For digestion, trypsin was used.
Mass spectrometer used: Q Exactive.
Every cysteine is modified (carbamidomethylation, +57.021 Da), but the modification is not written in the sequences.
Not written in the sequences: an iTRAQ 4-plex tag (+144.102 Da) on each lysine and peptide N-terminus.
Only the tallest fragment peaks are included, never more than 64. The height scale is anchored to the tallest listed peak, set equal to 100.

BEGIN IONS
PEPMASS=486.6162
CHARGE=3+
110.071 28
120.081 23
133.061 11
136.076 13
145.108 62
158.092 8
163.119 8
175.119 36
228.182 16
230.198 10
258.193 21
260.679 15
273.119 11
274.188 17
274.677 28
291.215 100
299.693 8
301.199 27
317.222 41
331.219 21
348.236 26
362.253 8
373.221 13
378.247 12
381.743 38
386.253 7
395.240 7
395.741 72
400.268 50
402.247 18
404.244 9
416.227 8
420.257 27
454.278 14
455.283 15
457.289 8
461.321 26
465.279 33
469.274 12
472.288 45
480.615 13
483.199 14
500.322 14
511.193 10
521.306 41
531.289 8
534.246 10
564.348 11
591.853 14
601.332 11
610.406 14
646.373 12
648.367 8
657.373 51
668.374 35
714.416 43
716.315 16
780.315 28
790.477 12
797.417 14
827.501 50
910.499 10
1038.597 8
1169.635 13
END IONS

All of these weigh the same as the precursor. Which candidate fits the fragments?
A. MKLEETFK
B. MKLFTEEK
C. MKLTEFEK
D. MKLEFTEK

MKLEFTEK, candidate D.

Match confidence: very high, 99%
Explained peaks: 120.081 is imm. F, 145.108 is intact tag, 274.188 is y1-NH3, 274.677 is b2++, 291.215 is y1, 331.219 is b3++, 395.741 is b4++, 402.247 is y2-H2O, 420.257 is y2, 469.274 is b5++, 480.615 is precursor-H2O+++, 521.306 is y3, 591.853 is y7++, 668.374 is y4, 790.477 is b4, 797.417 is y5, 910.499 is y6, 1038.597 is b6